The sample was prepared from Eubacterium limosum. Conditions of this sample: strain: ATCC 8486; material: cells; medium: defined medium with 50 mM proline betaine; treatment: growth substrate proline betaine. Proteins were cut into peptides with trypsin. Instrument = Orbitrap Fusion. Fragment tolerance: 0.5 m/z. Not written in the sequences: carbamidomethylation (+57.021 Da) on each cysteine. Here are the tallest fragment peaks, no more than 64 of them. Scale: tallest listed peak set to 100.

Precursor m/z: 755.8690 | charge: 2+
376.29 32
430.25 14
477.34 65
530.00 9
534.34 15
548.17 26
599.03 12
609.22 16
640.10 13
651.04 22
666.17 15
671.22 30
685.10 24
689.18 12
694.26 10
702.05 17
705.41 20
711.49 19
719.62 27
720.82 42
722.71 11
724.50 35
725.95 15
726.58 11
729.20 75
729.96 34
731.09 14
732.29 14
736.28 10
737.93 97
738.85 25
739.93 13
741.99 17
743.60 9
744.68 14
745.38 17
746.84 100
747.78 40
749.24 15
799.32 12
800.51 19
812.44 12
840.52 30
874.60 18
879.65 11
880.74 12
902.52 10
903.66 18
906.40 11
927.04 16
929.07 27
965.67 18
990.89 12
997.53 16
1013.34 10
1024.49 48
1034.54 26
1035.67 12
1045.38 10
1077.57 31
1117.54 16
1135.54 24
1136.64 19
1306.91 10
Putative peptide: AVQGMALEYATSNR 0.99
Modifications: none | Share of listed intensity explained: 35% | Bond coverage: 7 of 13 | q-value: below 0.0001 | Neutral mass: 1509.723 Da
Fragment ions:
376.29 → y3
477.34 → y4
548.17 → y5
671.22 → b7 or y12++
711.49 → y6
720.82 → y13++
746.84 → parent-H2O++
800.51 → b8
840.52 → y7
1024.49 → y9
1034.54 → b10
1035.67 → b10 isotope
1117.54 → b11-H2O
1135.54 → b11
1136.64 → b11 isotope